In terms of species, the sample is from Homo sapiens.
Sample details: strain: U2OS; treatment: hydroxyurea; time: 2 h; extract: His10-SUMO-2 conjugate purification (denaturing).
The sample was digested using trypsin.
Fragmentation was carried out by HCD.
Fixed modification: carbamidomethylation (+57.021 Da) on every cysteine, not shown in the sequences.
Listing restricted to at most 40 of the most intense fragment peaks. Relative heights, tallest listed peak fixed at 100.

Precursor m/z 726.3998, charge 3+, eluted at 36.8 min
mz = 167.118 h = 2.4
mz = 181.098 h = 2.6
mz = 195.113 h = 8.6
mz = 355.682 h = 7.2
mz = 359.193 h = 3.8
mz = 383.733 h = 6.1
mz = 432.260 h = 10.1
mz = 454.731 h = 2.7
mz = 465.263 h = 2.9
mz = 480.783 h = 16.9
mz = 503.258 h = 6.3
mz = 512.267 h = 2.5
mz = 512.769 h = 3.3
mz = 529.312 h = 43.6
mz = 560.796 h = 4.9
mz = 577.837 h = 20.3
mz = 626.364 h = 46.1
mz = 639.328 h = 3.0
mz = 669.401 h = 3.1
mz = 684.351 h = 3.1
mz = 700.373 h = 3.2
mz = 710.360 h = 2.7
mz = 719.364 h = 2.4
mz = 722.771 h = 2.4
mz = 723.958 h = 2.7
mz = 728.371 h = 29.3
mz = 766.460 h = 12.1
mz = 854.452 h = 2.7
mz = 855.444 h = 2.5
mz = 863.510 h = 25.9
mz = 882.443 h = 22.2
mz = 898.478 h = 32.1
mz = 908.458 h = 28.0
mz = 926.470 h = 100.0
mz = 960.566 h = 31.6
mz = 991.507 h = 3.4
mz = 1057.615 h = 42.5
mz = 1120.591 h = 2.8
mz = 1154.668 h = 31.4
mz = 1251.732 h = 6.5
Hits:
1. [Carbamyl]-TRSAPTAPTPPPPPPPATPRK, 0.90
Precursor error: +1.0 ppm | Intensity explained: 91% | Bonds covered: 8 of 20 | Source protein: Zinc finger MYM-type protein 3 (ZMYM3, Q14202) | Measured neutral mass: 2176.178 Da
Fragment ions:
m/z 167.118: int PP-CO
m/z 195.113: int PP
m/z 355.682: b7-H2O^2
m/z 383.733: y7^2
m/z 432.260: y8^2
m/z 454.731: b9-H2O^2
m/z 480.783: y9^2
m/z 503.258: b10-H2O^2
m/z 512.267: b10^2
m/z 529.312: y10^2
m/z 560.796: b11^2
m/z 577.837: y11^2
m/z 626.364: y12^2
m/z 639.328: b6-H2O
m/z 669.401: y6
m/z 700.373: a7
m/z 710.360: b7-H2O
m/z 728.371: b7
m/z 766.460: y7
m/z 863.510: y8
m/z 898.478: a9
m/z 908.458: b9-H2O
m/z 926.470: b9
m/z 960.566: y9
m/z 1057.615: y10
m/z 1120.591: b11
m/z 1154.668: y11
m/z 1251.732: y12